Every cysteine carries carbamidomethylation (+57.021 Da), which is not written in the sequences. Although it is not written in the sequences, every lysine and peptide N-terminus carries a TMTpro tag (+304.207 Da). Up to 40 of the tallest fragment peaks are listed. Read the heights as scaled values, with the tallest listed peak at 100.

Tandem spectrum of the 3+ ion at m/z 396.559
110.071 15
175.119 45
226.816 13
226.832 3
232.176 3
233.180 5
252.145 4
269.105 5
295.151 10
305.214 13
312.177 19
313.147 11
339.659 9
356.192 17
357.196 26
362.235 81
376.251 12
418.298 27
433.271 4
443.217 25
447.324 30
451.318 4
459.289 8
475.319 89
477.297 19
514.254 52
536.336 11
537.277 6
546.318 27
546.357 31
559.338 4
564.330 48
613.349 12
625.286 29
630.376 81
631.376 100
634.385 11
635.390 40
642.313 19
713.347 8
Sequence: GIAQAMHR (confidence 0.99)
Molecular formula: C44[13C]7H87N15[15N]2O13S
Calculated mass: 1186.6566 Da
Bonds covered: 7 of 7
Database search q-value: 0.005
Residues whose order the peaks leave open: none
Peak identities: 475.319 [b_2], 362.235 [b_1], 514.254 [y_4], 175.119 [y_1], 546.357 [b_3], 447.324 [a_2], 625.286 [y_5-NH3], 443.217 [y_3], 312.177 [y_2], 642.313 [y_5], 110.071 [immonium H], 305.214 [tag ion], 313.147 [y_5-NH3^2], 295.151 [y_2-NH3], 713.347 [y_6], 269.105 [int MH]

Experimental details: The protease here was trypsin. The instrument used was Orbitrap Fusion Lumos.